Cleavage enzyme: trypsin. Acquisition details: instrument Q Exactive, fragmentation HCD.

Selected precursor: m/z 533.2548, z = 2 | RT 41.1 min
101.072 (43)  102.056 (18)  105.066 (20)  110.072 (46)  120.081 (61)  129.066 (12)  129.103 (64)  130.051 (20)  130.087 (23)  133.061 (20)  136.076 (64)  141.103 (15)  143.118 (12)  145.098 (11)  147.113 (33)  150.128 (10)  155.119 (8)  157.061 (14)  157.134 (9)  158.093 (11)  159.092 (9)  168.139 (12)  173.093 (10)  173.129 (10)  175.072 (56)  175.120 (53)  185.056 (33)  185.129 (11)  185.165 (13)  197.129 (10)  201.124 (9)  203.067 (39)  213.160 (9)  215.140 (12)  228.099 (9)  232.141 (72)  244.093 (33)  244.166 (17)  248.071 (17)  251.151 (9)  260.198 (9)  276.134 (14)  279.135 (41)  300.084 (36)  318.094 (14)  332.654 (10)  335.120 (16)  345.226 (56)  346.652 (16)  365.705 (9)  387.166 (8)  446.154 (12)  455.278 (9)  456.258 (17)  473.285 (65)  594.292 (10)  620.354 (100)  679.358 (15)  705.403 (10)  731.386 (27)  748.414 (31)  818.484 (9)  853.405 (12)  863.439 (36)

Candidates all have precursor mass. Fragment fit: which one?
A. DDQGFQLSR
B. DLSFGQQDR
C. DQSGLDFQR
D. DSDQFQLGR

D
Matches (b and y ions) = 1 for A, 1 for B, 2 for C and 10 for D.

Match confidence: 99%
Fragment assignments: immonium Q (101.07) | immonium F (120.08) | y1-NH3 (158.09) | a2 (175.07) | y1 (175.12) | b2-H2O (185.06) | b2 (203.07) | y2 (232.14) | int(DQ) (244.09) | int(QF) (276.13) | b3-H2O (300.08) | b3 (318.09) | y3 (345.23) | b4 (446.15) | y4-H2O (455.28) | y4-NH3 (456.26) | y4 (473.29) | y5 (620.35) | y6-NH3 (731.39) | y6 (748.41) | y7 (863.44)